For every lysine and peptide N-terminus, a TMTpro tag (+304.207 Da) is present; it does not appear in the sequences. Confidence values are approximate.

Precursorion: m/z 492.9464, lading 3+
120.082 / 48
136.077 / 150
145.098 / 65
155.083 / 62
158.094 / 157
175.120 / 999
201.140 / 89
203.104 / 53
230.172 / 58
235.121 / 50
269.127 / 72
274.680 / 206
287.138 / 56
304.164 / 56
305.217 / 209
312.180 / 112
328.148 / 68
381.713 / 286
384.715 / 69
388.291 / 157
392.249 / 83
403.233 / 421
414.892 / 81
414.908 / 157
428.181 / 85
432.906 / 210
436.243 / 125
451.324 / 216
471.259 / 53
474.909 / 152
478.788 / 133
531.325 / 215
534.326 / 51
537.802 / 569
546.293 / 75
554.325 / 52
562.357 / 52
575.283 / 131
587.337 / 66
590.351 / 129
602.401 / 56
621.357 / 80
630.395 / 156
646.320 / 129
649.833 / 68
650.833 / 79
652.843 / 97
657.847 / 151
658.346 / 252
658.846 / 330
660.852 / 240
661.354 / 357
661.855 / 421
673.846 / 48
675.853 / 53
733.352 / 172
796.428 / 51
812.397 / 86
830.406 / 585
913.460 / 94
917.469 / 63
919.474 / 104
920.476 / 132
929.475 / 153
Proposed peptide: SRVPSAGDVER (near certain, 99%)
Modifications: only the fixed ones
Formula: C55[13C]7H106N18[15N]2O21
Theoretical neutral mass: 1475.8017 Da
Precursor mass error: +10.6 ppm
Explained intensity: 45%
Bonds covered: 9 of 10
Taxon: Mus musculus
Matched peaks:
120.082 / 48 (?)
136.077 / 150 (?)
145.098 / 65 (?)
155.083 / 62 (?)
158.094 / 157 (y1-NH3)
175.120 / 999 (y1)
201.140 / 89 (?)
203.104 / 53 (?)
230.172 / 58 (?)
235.121 / 50 (?)
269.127 / 72 (?)
274.680 / 206 (b2++)
287.138 / 56 (y2-NH3)
304.164 / 56 (y2)
305.217 / 209 (whole tag)
312.180 / 112 (?)
328.148 / 68 (?)
381.713 / 286 (?)
384.715 / 69 (?)
388.291 / 157 (?)
392.249 / 83 (b1)
403.233 / 421 (y3)
414.892 / 81 (?)
414.908 / 157 (?)
428.181 / 85 (PSAGD internal)
432.906 / 210 (?)
436.243 / 125 (?)
451.324 / 216 (?)
471.259 / 53 (?)
474.909 / 152 (?)
478.788 / 133 (?)
531.325 / 215 (b2-NH3)
534.326 / 51 (?)
537.802 / 569 (b8++)
546.293 / 75 (?)
554.325 / 52 (?)
562.357 / 52 (?)
575.283 / 131 (y5)
587.337 / 66 (b9++)
590.351 / 129 (?)
602.401 / 56 (?)
621.357 / 80 (?)
630.395 / 156 (b3-NH3)
646.320 / 129 (y6)
649.833 / 68 (?)
650.833 / 79 (?)
652.843 / 97 (?)
657.847 / 151 (?)
658.346 / 252 (?)
658.846 / 330 (?)
660.852 / 240 (?)
661.354 / 357 (?)
661.855 / 421 (?)
673.846 / 48 (?)
675.853 / 53 (?)
733.352 / 172 (y7)
796.428 / 51 (?)
812.397 / 86 (y8-H2O)
830.406 / 585 (y8)
913.460 / 94 (?)
917.469 / 63 (?)
919.474 / 104 (?)
920.476 / 132 (?)
929.475 / 153 (y9)

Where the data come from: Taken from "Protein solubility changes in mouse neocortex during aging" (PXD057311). The sample comes from Mus musculus. Experimental condition: run type: fraction series; material: neocortex; fraction: basic pH fraction 42. Proteins were subjected to digestion with trypsin. Measured on Orbitrap Exploris 480 (HCD).